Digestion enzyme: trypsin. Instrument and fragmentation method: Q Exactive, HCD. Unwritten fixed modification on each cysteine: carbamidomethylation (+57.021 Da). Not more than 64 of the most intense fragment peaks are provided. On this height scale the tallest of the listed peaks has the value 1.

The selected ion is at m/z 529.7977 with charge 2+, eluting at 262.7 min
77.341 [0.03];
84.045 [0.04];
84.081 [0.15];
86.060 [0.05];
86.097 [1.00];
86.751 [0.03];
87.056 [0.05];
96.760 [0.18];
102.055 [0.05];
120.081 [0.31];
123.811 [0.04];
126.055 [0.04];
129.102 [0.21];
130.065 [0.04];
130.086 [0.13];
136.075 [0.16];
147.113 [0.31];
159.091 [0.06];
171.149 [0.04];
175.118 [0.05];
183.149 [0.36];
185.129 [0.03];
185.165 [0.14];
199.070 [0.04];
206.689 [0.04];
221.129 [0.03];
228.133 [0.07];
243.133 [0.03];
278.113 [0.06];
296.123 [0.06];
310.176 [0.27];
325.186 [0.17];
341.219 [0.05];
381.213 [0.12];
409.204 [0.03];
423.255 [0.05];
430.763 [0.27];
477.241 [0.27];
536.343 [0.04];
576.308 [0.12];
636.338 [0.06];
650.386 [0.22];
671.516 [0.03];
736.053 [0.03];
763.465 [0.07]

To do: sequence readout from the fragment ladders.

The neutral mass is 1057.581 Da for the 2+ precursor at m/z 529.7977.

y series, C-terminal end first, starting from the mass of water plus a proton (19.018):
y1 147.113: +128.095 = K
y2 310.176: +163.063 = Y
y3 423.255: +113.079 = L/I
y4 536.343: +113.088 = L/I
y5 650.386: +114.043 = N
y6 763.465: +113.079 = L/I
Spacing between the final y ion and MH+: 295.12 = an unread stretch

b series, read from the N-terminus, beginning at a proton (1.007):
b? 199.070: +198.063 = an unread stretch
b? 296.123: +97.053 = P
b? 409.204: +113.081 = L/I
b? 636.338: +227.134 = a gap (could be A + R, or L/I + N, or Q + V, in either order)
Whole peptide (MH+, less water) minus the last b ion: 404.24 = an unread stretch

These singly charged ions give only part of the sequence: [198.063 Da]PLNLLYK. L is written for L/I.

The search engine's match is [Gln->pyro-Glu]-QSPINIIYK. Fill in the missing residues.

198.063 Da is [Gln->pyro-Glu]-QS, whose residues add up to 198.064.
Calculated mass 1057.581 Da; observed 1057.581 Da.

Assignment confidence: high
Assignments:
ion	m/z
a1	84.045
imm. K-NH3	84.081
imm. L/I	86.097
imm. N	87.056
y1-H2O	129.102
y1-NH3	130.086
imm. Y	136.075
y1	147.113
b2	199.070
internal-IN	228.133
b3-H2O	278.113
b3	296.123
y2	310.176
internal-PIN	325.186
internal-INI	341.219
a4	381.213
b4	409.204
y3	423.255
y7++	430.763
y4	536.343
b6	636.338
y5	650.386
y6	763.465